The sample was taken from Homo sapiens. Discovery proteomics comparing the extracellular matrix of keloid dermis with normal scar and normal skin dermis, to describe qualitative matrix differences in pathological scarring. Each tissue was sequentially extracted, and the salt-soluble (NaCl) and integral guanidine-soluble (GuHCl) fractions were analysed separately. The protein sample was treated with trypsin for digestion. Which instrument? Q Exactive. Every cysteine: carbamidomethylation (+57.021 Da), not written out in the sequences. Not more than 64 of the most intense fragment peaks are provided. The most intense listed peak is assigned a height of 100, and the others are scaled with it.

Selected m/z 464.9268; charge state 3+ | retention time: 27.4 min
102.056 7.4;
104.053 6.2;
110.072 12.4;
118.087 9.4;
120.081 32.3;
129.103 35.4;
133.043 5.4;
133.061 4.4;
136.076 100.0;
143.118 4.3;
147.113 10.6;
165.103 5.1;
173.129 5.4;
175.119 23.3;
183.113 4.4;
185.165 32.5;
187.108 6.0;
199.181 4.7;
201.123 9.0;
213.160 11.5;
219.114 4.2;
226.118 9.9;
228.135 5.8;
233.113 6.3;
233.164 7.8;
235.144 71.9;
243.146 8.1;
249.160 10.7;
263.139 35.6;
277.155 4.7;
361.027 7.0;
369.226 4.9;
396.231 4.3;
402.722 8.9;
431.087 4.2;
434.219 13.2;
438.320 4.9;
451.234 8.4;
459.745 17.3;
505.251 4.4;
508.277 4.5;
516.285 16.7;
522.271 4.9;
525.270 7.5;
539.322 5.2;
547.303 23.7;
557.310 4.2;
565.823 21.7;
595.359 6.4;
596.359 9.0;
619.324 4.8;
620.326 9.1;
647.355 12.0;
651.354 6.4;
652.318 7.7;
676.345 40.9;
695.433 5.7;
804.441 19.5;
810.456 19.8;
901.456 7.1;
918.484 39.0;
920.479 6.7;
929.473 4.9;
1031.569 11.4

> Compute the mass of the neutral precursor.
1391.759 Da [(m/z − 1.00728) × 3].

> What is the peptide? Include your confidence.
- VYVINKEICVR - 0.99

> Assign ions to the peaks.
136.08	imm. Y
235.14	a_2
676.35	y_5
918.48	y_7
263.14	b_2
185.17	int. VI-CO
547.30	y_4
175.12	y_1
565.82	y_9++
804.44	y_6
459.75	y_7++
516.29	y_8++
434.22	y_3
647.36	y_10++
213.16	int. VI
1031.57	y_8
402.72	y_6++
451.23	y_7-NH3++
243.15	int. NK
102.06	imm. E
901.46	y_7-NH3
228.14	int. IN
133.04	imm. C(cam)
557.31	y_9-NH3++